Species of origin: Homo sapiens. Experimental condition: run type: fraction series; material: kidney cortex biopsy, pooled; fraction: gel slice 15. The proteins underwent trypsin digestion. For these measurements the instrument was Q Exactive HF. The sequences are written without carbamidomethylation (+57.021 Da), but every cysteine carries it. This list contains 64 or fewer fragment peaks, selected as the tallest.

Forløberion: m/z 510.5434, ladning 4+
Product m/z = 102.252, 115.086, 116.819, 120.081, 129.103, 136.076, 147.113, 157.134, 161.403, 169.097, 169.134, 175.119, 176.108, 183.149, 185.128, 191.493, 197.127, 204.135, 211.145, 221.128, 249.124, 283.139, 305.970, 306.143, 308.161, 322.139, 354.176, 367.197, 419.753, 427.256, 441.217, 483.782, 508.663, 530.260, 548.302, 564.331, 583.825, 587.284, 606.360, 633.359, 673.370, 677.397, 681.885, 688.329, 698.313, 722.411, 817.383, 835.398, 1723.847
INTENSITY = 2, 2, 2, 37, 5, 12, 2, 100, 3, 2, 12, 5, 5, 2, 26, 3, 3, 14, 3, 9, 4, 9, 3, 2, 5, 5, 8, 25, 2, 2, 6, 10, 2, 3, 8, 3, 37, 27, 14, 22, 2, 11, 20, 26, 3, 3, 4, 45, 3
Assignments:
175.119	y1
419.753	y7^2
483.782	y8^2
548.302	y9^2
583.825	y10^2
633.359	y11^2
681.885	y12^2
211.145	b2
606.360	b6
677.397	b7
564.331	y4-17
722.411	y6-17
673.370	y12-17^2
183.149	a2
283.139	int PAN
354.176	int PANA
Best match: IPLPANAPVAEQVSALHRR
Confidence: 99%
Competing matches: none close
Precursor mass error: +0.4 ppm | Explained intensity: 28% | Bond coverage: 9 of 18 | Source protein: Beta-ureidopropionase (UPB1, Q9UBR1) | Organism: Homo sapiens | Precursor neutral mass: 2038.144 Da | Stretches of unproven order: I1-P2, L3-N6, V13-R18
Probable co-eluting peptide: AIFTGYYGK/2 at m/z 510.26, with y1 147.113, b2 185.128, y2 204.135, y3 367.197, y4 530.260, y5 587.284, y6 688.329, y7 835.398